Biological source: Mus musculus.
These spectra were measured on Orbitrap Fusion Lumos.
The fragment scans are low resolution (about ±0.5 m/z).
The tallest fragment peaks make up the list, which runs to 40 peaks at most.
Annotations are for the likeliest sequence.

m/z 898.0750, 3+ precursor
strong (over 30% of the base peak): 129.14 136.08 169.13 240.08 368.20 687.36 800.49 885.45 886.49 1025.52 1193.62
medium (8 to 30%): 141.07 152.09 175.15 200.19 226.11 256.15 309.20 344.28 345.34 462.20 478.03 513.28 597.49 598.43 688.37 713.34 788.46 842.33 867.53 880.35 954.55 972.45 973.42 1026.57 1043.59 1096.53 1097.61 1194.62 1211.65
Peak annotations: no assignments
Hits: no confident match
Neutral mass: 2691.203 Da